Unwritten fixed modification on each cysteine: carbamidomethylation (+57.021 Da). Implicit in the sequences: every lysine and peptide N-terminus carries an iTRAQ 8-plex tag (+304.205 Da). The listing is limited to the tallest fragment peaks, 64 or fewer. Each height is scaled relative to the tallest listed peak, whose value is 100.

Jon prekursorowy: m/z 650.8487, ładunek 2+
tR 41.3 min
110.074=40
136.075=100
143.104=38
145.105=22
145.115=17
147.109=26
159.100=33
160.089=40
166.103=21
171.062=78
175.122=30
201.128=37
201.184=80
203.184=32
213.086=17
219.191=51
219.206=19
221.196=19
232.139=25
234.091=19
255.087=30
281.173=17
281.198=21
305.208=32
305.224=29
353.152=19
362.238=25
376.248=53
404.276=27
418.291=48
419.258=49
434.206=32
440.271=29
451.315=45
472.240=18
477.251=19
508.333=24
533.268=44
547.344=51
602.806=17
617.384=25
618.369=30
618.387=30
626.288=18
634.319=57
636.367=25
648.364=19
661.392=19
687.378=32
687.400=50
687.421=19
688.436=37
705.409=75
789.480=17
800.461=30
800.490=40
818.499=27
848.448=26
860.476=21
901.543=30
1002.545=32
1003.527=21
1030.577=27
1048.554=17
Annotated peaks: 418.29 b1 +L, 547.34 b2 +E, 618.37 b3 +A, 705.41 b4 +S, 818.50 b5 +I, 687.40 b4-H2O, 800.49 b5-H2O, 901.54 b6-H2O, 1030.58 b7-H2O, 136.08 Y immonium
Top hit: LEASITEYA
Est. probability: 0.95
Chemical formula: C51[13C]7H93N12[15N]O20
Error: -2.8 ppm
Backbone bonds with an ion: 5 of 8
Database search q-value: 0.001
Taxon: Mus musculus
Neutral mass: 1299.683 Da

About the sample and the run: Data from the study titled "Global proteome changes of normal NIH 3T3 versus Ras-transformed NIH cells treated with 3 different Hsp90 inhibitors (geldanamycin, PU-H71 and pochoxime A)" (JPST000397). Sample from Mus musculus. An isogenic pair of normal and Ras-transformed NIH-3T3 mouse fibroblasts was used to test how three chemically different Hsp90 inhibitors (geldanamycin, PU-H71, pochoxime A) change the proteome, and whether transformed cells are more sensitive. Cells were treated at IC25 doses or with DMSO for 24 h, and the eight conditions were multiplexed with iTRAQ 8-plex in three biological experiments, each fractionated before LC-MS/MS. Sample details: material: cultured fibroblast cells; time: 24 h treatment; medium: DMEM with 10% fetal bovine serum; mixed in run: normal NIH-3T3 and Ras-transformed NIH-3T3 cells treated with vehicle (DMSO), geldanamycin, PU-H71 or pochoxime A. The sample was digested using trypsin. Data were collected on TripleTOF 5600.